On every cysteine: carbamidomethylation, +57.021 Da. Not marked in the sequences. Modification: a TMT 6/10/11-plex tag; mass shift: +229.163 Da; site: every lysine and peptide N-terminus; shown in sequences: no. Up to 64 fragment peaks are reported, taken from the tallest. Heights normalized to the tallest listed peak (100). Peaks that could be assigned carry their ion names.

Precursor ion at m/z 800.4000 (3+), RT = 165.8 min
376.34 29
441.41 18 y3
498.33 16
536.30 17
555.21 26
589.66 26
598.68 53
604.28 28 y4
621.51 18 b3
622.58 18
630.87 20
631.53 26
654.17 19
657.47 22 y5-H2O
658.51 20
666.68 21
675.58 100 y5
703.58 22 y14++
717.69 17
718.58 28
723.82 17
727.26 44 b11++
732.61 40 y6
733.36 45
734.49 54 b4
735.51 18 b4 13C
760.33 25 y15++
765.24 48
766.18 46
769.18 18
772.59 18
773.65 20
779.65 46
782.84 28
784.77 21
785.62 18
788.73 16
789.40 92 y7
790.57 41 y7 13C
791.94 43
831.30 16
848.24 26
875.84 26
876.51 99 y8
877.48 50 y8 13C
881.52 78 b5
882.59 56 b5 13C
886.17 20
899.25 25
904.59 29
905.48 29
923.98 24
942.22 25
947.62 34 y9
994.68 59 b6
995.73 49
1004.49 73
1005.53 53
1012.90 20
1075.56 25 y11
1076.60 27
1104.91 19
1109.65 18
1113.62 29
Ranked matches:
* YVELFLNST(fo)AGASGGAYEHR (45%)
* YVELFLNS(fo)TAGASGGAYEHR (40%)
From protein: Heterogeneous nuclear ribonucleoprotein H (HNRNPH1, P31943)
Residues: 356-375
Neutral mass: 2398.178 Da

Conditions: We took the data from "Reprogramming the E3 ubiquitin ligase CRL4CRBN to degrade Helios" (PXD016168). The sample was prepared from Homo sapiens. Sample conditions: run type: fraction series; strain: Jurkat; material: cells; health: T-cell acute lymphoblastic leukemia cell line; time: 4 hours; tmt channels: vehicle (DMSO) x3, ALV1 1 µM, ALV2 1 µM; fraction: 16. Cleaved with trypsin. The mass spectrometer used was Orbitrap Fusion Lumos, with CID as the fragmentation method. Low-resolution MS/MS; allow 0.5 m/z on fragment masses.